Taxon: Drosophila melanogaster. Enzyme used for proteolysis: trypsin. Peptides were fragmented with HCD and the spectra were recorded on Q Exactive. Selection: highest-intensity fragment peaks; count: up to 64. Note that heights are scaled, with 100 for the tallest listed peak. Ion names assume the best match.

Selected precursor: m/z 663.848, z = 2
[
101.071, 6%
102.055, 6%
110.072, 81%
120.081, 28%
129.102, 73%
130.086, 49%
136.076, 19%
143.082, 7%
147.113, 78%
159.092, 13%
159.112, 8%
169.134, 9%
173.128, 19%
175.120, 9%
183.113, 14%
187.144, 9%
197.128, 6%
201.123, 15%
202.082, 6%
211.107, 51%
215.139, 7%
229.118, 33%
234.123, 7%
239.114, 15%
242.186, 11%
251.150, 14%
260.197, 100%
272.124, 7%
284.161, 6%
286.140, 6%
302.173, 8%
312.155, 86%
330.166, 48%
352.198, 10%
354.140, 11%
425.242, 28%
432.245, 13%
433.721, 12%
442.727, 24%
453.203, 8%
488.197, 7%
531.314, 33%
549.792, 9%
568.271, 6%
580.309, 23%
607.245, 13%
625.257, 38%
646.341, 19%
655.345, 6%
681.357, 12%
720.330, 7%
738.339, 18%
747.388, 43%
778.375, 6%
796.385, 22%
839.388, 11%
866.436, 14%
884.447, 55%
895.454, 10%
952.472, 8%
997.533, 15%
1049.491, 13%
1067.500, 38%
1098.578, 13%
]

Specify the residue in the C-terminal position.
Lysine (K).

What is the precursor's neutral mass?
(m/z − 1.00728) × 2 = 1325.681 Da.

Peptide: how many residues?
Residue count: 12.

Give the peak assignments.
102.06 (a(1)), 110.07 (immonium H), 129.10 (y(1)-18), 130.09 (y(1)-17), 147.11 (y(1)), 187.14 (int TL-28), 197.13 (int TL-18), 201.12 (a(2)), 211.11 (b(2)-18), 215.14 (int TL), 229.12 (b(2)), 239.11 (int HT), 242.19 (y(2)-18), 251.15 (int LH), 260.20 (y(2)), 272.12 (int DVG), 286.14 (int GDL), 302.17 (a(3)), 312.16 (b(3)-18), 330.17 (b(3)), 352.20 (int TLH), 354.14 (int HTD), 425.24 (b(4)-18), 432.25 (y(4)), 433.72 (y(8)-18^2), 442.73 (y(8)^2), 531.31 (y(5)), 549.79 (y(10)^2), 580.31 (b(5)), 646.34 (y(6)), 681.36 (b(6)), 747.39 (y(7)), 778.38 (b(7)-18), 796.39 (b(7)), 866.44 (y(8)-18), 884.45 (y(8)), 895.45 (b(8)), 952.47 (b(9)), 997.53 (y(9)), 1049.49 (b(10)-18), 1067.50 (b(10)), 1098.58 (y(10))

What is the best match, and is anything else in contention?
[+42.0106]-SVTLHTDVGDLK
Confidence: 99%
Other candidates: nothing close

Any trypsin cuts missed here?
Missed cleavages: none.

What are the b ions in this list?
b2, b3, b5, b6, b7, b8, b9 and b10.

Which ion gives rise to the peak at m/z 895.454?
The peak at m/z 895.454 is the ion b(8), which here means the first 8 residues (SVTLHTDV), charge 1+.